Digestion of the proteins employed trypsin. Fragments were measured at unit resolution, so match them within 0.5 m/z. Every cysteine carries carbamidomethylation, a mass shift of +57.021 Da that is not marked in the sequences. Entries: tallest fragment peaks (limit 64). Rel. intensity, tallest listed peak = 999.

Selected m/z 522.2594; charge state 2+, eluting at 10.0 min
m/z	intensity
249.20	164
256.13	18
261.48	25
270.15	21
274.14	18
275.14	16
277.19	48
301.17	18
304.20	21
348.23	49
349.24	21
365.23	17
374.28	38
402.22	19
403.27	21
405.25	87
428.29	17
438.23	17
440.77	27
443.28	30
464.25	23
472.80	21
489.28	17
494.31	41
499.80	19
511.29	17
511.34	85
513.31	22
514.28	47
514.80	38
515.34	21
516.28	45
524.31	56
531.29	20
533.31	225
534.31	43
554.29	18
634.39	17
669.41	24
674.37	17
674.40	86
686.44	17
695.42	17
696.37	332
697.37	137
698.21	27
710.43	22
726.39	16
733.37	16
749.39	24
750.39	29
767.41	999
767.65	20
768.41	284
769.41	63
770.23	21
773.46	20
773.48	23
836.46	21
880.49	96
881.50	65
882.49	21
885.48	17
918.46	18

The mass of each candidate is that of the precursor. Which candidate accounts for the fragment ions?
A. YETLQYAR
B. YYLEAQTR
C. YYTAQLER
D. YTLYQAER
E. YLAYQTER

Answer: E (YLAYQTER).

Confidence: 0.99
Peak labels: y6 (767.41), y5 (696.37), y4 (533.31), a2 (249.20), y5 iso1 (697.37), y7 (880.49), y3 (405.25), b4 (511.34), y7 iso1 (881.50), b3 (348.23), b2 (277.19), y4-NH3 (516.28), y4 iso1 (534.31), y6-NH3 (750.39), y7(2+) (440.77), y6-H2O (749.39), prec-H2O(2+) (513.31), y2 (304.20)